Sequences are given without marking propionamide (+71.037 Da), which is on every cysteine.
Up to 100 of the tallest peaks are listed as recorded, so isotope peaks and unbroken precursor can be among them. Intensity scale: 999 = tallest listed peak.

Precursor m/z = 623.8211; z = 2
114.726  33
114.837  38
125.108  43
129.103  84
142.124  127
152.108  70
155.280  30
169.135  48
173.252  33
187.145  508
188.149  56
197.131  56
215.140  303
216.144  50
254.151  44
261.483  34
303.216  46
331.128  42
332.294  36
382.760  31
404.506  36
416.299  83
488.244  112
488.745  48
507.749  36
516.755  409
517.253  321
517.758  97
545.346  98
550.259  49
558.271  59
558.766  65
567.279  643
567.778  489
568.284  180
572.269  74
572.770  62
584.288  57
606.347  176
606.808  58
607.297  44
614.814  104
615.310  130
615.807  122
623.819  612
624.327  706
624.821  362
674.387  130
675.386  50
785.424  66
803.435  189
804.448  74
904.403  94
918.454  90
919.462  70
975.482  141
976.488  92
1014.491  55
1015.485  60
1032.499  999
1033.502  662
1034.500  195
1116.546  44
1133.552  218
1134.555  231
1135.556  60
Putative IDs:
1. LTGGDEEELRK 99%
Molecular formula: C51H87N15O21 | Calculated monoisotopic mass: 1245.6201 Da | Error: +6.1 ppm | Backbone bonds with an ion: 9 of 10 | Neutral mass: 1245.628 Da | Order not shown by the fragments: R10-K11
Ions assigned: 303.216 is y2 | 416.299 is y3 | 545.346 is y4 | 674.387 is y5 | 803.435 is y6 | 918.454 is y7 | 975.482 is y8 | 488.244 is y8²⁺ | 1032.499 is y9 | 516.755 is y9²⁺ | 1133.552 is y10 | 567.279 is y10²⁺ | 215.140 is b2 | 129.103 is y1-H2O | 785.424 is y6-H2O | 1014.491 is y9-H2O | 1015.485 is y9-NH3 | 507.749 is y9-H2O²⁺ | 558.271 is y10-H2O²⁺ | 558.766 is y10-NH3²⁺ | 197.131 is b2-H2O | 254.151 is b3-H2O | 187.145 is a2 | 614.814 is parent-H2O²⁺ | 615.310 is parent-NH3²⁺ | 623.819 is parent²⁺ | 331.128 is int. TGGD | 188.149 is a2 isotope | 216.144 is b2 isotope | 488.745 is y8²⁺ isotope | 517.253 is y9²⁺ isotope | 517.758 is y9²⁺ 2nd isotope | 567.778 is y10²⁺ isotope | 568.284 is y10²⁺ 2nd isotope | 615.807 is parent-NH3²⁺ isotope | 675.386 is y5 isotope | 919.462 is y7 isotope | 976.488 is y8 isotope | 1033.502 is y9 isotope | 1034.500 is y9 2nd isotope | 1134.555 is y10 isotope | 1135.556 is y10 2nd isotope

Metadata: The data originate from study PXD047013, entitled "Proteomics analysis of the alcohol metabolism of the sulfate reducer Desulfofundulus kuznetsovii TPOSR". Sample origin: Desulfofundulus sp. TPOSR. Recorded for this sample: strain: TPOSR (DSM 110707); genome: GCF_011393055.1; material: cells; treatment: lactate (20 mM) as electron donor; time: mid-exponential phase. The peptides come from proteins digested with trypsin. Fragment spectra were generated by HCD and measured on Orbitrap Exploris 480.